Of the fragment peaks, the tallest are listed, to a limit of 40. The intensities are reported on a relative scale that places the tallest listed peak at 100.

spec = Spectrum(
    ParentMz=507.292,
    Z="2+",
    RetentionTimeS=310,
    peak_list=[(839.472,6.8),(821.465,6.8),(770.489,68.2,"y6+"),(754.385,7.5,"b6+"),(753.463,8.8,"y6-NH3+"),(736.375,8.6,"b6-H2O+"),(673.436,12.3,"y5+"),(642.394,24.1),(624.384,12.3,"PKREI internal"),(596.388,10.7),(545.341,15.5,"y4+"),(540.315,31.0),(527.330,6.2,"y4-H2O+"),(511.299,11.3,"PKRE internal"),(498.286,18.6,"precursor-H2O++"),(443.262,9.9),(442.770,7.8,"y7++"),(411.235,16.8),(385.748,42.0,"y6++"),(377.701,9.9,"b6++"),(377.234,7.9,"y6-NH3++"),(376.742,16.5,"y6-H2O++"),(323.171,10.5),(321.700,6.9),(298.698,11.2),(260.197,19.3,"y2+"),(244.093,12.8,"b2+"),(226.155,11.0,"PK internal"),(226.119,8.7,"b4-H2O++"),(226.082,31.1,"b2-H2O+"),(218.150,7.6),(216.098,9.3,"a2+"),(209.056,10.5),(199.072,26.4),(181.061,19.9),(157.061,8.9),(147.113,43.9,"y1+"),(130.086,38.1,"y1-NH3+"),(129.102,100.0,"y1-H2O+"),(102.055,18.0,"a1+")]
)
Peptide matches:
* ENPKREIK: 0.99
Mods: none; Backbone bonds with an ion: 6 of 7; Neutral mass: 1012.569 Da; Stretches of unproven order: R5-E6

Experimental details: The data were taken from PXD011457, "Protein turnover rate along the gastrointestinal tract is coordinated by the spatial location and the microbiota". The sample was sourced from Mus musculus. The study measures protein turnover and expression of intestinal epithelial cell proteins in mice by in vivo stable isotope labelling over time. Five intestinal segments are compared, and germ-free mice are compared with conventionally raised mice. Sample details: fraction: SAX fraction pH 11. Enzymatic digestion was performed using trypsin. Peptide fragmentation: HCD.